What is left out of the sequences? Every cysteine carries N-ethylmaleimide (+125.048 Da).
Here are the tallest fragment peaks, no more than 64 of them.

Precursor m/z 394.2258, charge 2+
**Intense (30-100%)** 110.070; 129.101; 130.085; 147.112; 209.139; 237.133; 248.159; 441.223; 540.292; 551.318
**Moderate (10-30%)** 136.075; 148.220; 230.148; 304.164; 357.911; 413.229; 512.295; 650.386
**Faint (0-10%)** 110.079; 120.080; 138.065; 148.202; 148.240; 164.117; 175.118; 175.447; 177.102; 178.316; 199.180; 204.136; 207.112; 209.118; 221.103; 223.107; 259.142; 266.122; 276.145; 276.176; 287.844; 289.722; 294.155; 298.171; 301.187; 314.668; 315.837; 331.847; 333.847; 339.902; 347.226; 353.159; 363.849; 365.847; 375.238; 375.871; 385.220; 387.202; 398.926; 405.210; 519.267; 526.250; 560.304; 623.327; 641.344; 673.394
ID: HVGFVTK
How sure: very high, 99%
Other possibilities: none in contention
Modifications: none
Theoretical neutral mass: 786.4388 Da
Precursor error: -2.3 ppm
Share of listed intensity explained: 72%
Bonds covered: 6 of 6
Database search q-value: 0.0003
Source protein: BY PROTMAP: gi|472585495|gb|EMS23049.1| regulator of chromosome condensation [Rhodosporidium toruloides NP11] gi|647399391|emb|CDR44129.1| RHTO0S09e00232g1_1 [Rhodosporidium toruloides] (FGENESH: predicted gene_11.330, A0A0K3CM03)
Position in protein: 188-194
Taxon: Rhodotorula toruloides
Precursor neutral mass: 786.437 Da
Peak assignments: 110.070 [immonium H] | 120.080 [immonium F] | 129.101 [y1-H2O] | 130.085 [y1-NH3] | 147.112 [y1] | 209.139 [a2] | 230.148 [y2-H2O] | 237.133 [b2] | 248.159 [y2] | 276.145 [b3-H2O] | 294.155 [b3] | 304.164 [int(VGF)] | 347.226 [y3] | 385.220 [precursor-H2O++] | 405.210 [int(GFVT)] | 413.229 [a4] | 441.223 [b4] | 512.295 [a5] | 540.292 [b5] | 551.318 [y5] | 623.327 [b6-H2O] | 641.344 [b6] | 650.386 [y6]

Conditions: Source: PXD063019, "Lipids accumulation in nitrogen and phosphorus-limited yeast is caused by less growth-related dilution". The study's record names Yarrowia lipolytica and Rhodotorula toruloides. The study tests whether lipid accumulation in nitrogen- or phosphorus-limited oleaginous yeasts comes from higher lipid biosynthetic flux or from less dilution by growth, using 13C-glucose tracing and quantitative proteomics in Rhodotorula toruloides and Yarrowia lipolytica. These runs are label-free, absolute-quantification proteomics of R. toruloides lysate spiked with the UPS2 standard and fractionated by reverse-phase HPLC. For digestion, trypsin was used. For these spectra the fragmentation method was HCD.